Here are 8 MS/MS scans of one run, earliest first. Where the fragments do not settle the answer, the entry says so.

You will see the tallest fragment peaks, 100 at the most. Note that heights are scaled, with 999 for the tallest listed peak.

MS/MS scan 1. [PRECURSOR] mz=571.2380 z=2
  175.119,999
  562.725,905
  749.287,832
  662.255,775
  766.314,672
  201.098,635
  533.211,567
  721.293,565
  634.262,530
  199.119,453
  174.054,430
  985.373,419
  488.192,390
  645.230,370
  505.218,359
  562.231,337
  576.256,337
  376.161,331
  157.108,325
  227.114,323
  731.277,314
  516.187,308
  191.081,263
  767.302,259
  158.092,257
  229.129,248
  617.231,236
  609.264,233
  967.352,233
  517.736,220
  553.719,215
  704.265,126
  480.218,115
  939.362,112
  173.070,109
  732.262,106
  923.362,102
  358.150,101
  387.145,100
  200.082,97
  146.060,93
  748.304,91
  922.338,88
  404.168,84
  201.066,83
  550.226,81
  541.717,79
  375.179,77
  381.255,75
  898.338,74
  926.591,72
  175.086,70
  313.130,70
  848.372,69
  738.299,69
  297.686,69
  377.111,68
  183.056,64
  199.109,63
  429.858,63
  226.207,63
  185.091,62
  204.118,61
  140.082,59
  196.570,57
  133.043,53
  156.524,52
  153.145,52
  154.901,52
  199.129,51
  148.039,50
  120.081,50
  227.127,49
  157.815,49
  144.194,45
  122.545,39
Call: RSC(cam)EESW(diox)R - 90%
Chemical formula: C44H68N16O18S; Explained intensity: 59%; Taxon: Homo sapiens; Order not shown by the fragments: none
What each peak is: 175.119 (y(1)), 562.725 (p-NH3 2+), 749.287 (b(6)), 662.255 (b(5)), 533.211 (b(4)), 721.293 (y(5)-NH3), 634.262 (a(5)), 985.373 (y(7)), 645.230 (b(5)-NH3), 505.218 (a(4)), 562.231 (p-H2O 2+), 376.161 (y(2)-NH3), 157.108 (y(1)-H2O), 227.114 (b(2)-NH3), 731.277 (b(6)-H2O), 516.187 (b(4)-NH3), 158.092 (y(1)-NH3), 609.264 (y(4)), 967.352 (b(7)), 480.218 (y(3)), 939.362 (a(7)), 732.262 (b(6)-NH3), 387.145 (b(3)-NH3), 404.168 (b(3)), 375.179 (y(2)-H2O), 898.338 (y(6)), 738.299 (y(5)), 377.111 (SC(cam)E internal), 133.043 (imm C(cam))

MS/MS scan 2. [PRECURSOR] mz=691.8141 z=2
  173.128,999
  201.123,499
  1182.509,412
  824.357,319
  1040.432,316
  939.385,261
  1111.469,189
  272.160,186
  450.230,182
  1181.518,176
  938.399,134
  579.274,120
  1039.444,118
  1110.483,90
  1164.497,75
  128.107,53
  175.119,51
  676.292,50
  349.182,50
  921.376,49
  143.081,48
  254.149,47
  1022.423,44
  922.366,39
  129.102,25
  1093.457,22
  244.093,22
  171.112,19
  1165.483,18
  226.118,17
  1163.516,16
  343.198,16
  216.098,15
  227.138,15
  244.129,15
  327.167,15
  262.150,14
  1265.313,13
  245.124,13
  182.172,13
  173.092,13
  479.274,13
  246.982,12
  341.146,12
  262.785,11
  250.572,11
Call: TVAATN(deam)MNETSSR - 98%
Chemical formula: C53H91N17O24S; Explained intensity: 84%; Order not shown by the fragments: T1-V2, M7-N8
What each peak is: 173.128 (a(2)), 201.123 (b(2)), 1182.509 (y(11)), 824.357 (y(7)), 1040.432 (y(9)), 939.385 (y(8)), 1111.469 (y(10)), 272.160 (b(3)), 450.230 (y(4)), 579.274 (y(5)), 1164.497 (y(11)-H2O), 175.119 (y(1)), 676.292 (y(6)-NH3), 349.182 (y(3)), 921.376 (y(8)-H2O), 143.081 (AA internal), 254.149 (b(3)-H2O), 1022.423 (y(9)-H2O), 1093.457 (y(10)-H2O), 244.093 (NE internal), 171.112 (VA internal), 1165.483 (y(11)-NH3), 226.118 (AAT-H2O internal), 343.198 (b(4)), 216.098 (NE-CO internal), 244.129 (AAT internal), 262.150 (y(2)), 245.124 (y(2)-NH3), 173.092 (AT internal)

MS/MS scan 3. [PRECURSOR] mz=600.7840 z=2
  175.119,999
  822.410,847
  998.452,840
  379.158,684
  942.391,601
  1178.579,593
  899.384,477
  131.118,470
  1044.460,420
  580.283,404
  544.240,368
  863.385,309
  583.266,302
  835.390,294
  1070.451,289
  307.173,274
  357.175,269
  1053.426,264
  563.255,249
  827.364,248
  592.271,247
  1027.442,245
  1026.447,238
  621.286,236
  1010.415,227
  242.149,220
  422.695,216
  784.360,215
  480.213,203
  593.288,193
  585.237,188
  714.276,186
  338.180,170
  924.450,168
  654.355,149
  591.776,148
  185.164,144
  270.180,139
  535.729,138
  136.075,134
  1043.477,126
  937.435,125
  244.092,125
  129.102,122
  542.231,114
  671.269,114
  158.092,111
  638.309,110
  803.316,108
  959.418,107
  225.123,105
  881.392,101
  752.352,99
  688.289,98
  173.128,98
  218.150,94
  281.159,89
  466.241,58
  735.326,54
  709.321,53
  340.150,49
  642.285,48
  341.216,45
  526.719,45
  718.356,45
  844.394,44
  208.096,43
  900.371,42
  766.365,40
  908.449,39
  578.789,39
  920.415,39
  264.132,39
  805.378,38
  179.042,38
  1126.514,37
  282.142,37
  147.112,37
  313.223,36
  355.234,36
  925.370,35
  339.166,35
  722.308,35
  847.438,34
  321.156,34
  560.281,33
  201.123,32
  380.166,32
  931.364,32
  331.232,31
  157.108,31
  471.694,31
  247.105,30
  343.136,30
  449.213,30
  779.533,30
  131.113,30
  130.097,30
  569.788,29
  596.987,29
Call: LQDLENQYR with a sodium ion in place of a proton (+21.982 Da) (unlocalised) - 90%
Taxon: Homo sapiens
What each peak is: 175.119 (y(1)), 822.410 (y(6)), 998.452 (a(8)), 379.158 (b(3)), 942.391 (y(7)-NH3), 580.283 (y(4)), 544.240 (y(8) 2+), 863.385 (b(7)), 835.390 (a(7)), 1070.451 (y(8)-NH3), 357.175 (LEN internal), 563.255 (y(4)-NH3), 592.271 (p-NH3 2+), 1027.442 (b(8) M+1), 1026.447 (b(8)), 621.286 (b(5)), 242.149 (b(2)), 480.213 (y(7) 2+), 593.288 (a(5)), 338.180 (y(2)), 591.776 (p-H2O 2+), 535.729 (y(8)-NH3 2+), 136.075 (imm Y), 244.092 (EN internal), 158.092 (y(1)-NH3), 959.418 (y(7)), 225.123 (b(2)-NH3), 466.241 (y(3)), 735.326 (b(6)), 709.321 (y(5)), 805.378 (y(6)-NH3), 339.166 (LEN-H2O internal), 321.156 (y(2)-NH3), 157.108 (y(1)-H2O), 471.694 (y(7)-NH3 2+), 449.213 (y(3)-NH3)

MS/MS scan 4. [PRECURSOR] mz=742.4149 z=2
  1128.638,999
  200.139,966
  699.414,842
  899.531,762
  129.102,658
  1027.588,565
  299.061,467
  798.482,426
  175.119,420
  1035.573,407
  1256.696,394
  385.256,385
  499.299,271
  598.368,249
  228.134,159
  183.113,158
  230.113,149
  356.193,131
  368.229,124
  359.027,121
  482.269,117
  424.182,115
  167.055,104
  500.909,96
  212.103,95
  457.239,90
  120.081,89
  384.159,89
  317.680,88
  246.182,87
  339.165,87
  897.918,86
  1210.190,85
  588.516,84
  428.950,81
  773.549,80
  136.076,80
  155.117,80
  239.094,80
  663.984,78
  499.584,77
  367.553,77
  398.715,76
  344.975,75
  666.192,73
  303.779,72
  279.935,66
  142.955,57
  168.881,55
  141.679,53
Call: NLQTQTVTVNPIR - 99%
Chemical formula: C63H110N20O21; Explained intensity: 65%; Taxon: Homo sapiens; Order not shown by the fragments: N1-L2, P11-I12
What each peak is: 1128.638 (y(10)), 200.139 (a(2)), 699.414 (y(6)), 899.531 (y(8)), 1027.588 (y(9)), 798.482 (y(7)), 175.119 (y(1)), 1256.696 (y(11)), 385.256 (y(3)), 499.299 (y(4)), 598.368 (y(5)), 228.134 (b(2)), 230.113 (QT internal), 356.193 (b(3)), 368.229 (y(3)-NH3), 482.269 (y(4)-NH3), 212.103 (NP internal), 457.239 (b(4)), 339.165 (b(3)-NH3)

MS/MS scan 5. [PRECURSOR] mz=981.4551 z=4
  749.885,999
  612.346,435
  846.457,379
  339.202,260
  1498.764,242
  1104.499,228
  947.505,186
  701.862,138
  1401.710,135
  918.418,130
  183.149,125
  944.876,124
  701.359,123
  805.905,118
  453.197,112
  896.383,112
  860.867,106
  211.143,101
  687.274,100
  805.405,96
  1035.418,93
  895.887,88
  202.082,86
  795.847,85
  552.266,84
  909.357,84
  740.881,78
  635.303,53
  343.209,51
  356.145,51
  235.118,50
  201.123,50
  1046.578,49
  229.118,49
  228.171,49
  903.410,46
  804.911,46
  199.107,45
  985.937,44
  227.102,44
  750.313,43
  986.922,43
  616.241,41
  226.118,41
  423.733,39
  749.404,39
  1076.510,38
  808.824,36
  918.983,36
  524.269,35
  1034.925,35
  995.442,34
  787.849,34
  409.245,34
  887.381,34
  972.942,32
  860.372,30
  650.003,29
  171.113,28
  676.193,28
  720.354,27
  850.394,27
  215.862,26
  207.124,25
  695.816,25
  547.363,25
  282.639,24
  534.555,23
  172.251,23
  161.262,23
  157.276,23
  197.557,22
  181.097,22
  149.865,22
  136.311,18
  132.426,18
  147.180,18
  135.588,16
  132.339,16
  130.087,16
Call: SNPQHRES(ph)WPGMGSGEAPTPLQPPEEVTPHPATPAR - 70%; alternatively SNPQHRESWPGMGS(ph)GEAPTPLQPPEEVTPHPATPAR - 15%
Taxon: Homo sapiens
What each peak is (top candidate): 749.885 (y(14) 2+), 612.346 (y(6)), 846.457 (y(8)), 339.202 (PLQ internal), 1498.764 (y(14)), 1104.499 (b(30) 3+), 947.505 (y(9)), 701.862 (y(13) 2+ M+1), 1401.710 (y(13)), 918.418 (b(8)-H3PO4), 183.149 (PL-CO internal), 944.876 (b(17) 2+), 701.359 (y(13) 2+), 805.905 (y(15)-NH3 2+ M+1), 453.197 (PPEE internal), 896.383 (b(17)-H3PO4 2+ M+1), 211.143 (PL internal), 805.405 (y(15)-NH3 2+), 1035.418 (b(19)-NH3 2+), 895.887 (b(17)-H3PO4 2+), 202.082 (b(2)), 795.847 (b(15)-H3PO4 2+), 552.266 (PPEEV internal), 909.357 (b(16) 2+), 740.881 (y(14)-H2O 2+), 343.209 (y(3)), 356.145 (PEE internal), 235.118 (PH internal), 201.123 (VT internal), 1046.578 (y(10)), 229.118 (EV internal), 804.911 (y(15)-H2O 2+), 199.107 (PT internal), 227.102 (PE internal), 226.118 (PQ internal), 423.733 (y(8) 2+), 749.404 (y(7)), 918.983 (y(17) 2+), 1034.925 (b(19)-H2O 2+), 409.245 (PTPL internal), 860.372 (b(16)-H3PO4 2+), 171.113 (PT-CO internal), 720.354 (b(6)), 207.124 (PH-CO internal), 181.097 (PT-H2O internal)

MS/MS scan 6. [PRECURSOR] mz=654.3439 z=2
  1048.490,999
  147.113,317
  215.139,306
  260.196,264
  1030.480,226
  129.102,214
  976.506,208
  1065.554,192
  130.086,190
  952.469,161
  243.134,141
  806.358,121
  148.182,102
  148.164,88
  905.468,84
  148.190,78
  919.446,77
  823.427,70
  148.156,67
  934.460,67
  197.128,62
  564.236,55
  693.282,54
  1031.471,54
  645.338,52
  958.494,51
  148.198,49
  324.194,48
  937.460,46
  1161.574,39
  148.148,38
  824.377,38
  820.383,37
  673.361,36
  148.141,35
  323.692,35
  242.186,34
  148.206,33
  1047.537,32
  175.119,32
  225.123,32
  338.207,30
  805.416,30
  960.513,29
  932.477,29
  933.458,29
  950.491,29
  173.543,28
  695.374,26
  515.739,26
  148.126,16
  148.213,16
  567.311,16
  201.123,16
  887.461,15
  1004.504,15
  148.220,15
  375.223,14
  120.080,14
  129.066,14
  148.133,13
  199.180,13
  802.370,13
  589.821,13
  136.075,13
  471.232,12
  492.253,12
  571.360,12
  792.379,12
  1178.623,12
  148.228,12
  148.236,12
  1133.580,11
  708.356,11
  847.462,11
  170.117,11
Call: unidentified

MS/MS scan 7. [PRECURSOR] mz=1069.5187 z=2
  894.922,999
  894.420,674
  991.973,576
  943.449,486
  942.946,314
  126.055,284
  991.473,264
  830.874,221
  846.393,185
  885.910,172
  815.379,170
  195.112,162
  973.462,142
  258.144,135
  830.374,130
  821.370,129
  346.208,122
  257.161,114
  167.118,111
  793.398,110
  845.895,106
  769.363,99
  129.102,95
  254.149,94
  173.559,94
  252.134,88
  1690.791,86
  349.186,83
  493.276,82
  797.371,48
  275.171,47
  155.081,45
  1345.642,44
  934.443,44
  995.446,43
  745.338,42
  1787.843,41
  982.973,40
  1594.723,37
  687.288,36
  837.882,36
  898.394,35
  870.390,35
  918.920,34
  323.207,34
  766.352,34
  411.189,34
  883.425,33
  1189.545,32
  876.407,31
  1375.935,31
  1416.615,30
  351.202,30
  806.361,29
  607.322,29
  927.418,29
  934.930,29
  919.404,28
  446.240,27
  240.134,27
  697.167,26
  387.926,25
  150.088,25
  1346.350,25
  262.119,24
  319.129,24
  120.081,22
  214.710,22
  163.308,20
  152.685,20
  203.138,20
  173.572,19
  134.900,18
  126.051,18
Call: GVPPPPGPPSEPVDWNFAQK + a sodium ion in place of a proton (+21.982 Da) (site open) - 90%
Taxon: Homo sapiens
What each peak is: 894.922 (y(16) 2+ M+1), 894.420 (y(16) 2+), 991.973 (y(18) 2+ M+1), 943.449 (y(17) 2+ M+1), 942.946 (y(17) 2+), 991.473 (y(18) 2+), 846.393 (y(15) 2+ M+1), 885.910 (y(16)-NH3 2+), 258.144 (y(2)-NH3), 346.208 (y(3)), 257.161 (y(2)-H2O), 793.398 (y(6)), 845.895 (y(15) 2+), 129.102 (a(2)), 254.149 (b(3)), 252.134 (PPG internal), 1690.791 (y(15)), 349.186 (PPPG internal), 493.276 (y(4)), 797.371 (y(14) 2+), 275.171 (y(2)), 1345.642 (b(14)), 1787.843 (y(16)), 323.207 (a(4)), 351.202 (b(4)), 607.322 (y(5)), 446.240 (PPPPG internal), 120.081 (imm F)

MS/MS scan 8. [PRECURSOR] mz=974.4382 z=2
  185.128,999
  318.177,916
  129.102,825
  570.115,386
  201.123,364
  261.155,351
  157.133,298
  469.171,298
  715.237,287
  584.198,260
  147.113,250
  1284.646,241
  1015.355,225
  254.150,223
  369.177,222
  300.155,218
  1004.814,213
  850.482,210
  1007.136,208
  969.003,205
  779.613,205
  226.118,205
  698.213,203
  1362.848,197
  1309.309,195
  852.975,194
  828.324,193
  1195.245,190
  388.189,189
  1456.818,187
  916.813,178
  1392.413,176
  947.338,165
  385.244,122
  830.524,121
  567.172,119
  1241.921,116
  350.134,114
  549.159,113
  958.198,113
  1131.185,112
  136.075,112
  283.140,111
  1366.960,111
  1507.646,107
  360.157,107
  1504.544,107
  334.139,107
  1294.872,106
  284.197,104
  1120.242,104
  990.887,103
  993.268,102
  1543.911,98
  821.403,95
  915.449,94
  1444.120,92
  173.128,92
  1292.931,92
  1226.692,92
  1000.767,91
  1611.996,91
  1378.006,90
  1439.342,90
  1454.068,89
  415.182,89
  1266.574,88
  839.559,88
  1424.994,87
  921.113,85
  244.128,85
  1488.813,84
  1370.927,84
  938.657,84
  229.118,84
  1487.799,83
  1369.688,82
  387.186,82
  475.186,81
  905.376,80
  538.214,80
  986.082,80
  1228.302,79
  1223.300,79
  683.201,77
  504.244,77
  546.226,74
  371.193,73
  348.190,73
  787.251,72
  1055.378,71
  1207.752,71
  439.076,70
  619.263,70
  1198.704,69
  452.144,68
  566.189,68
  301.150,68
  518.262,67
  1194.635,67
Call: LAVTSYADIADLMDC(triox)GNK - 90%
Chemical formula: C80H130N20O32S2; Explained intensity: 41%; Taxon: Homo sapiens; Order not shown by the fragments: L1-A2, S5-D8, I9-D11
What each peak is: 185.128 (b(2)), 318.177 (y(3)), 129.102 (y(1)-H2O), 261.155 (y(2)), 157.133 (a(2)), 469.171 (y(4)), 715.237 (y(6)), 584.198 (y(5)), 147.113 (y(1)), 300.155 (ADI internal), 698.213 (y(6)-NH3), 828.324 (y(7)), 385.244 (b(4)), 567.172 (y(5)-NH3), 350.134 (YAD internal), 136.075 (imm Y), 360.157 (DLM internal), 284.197 (b(3)), 821.403 (b(8)), 415.182 (DIAD internal), 244.128 (y(2)-NH3), 475.186 (DLMD internal), 371.193 (ADIA internal), 452.144 (y(4)-NH3), 566.189 (y(5)-H2O), 301.150 (y(3)-NH3)

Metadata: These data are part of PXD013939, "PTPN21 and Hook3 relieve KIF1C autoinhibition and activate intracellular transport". This one is from Homo sapiens. Recorded for this sample: material: purified recombinant KIF1C-GFP with PTPN21 FERM domain; treatment: PTPN21 FERM domain; salt: 150 mM NaCl. Protein cleavage by trypsin. The peptides were measured on Orbitrap Fusion.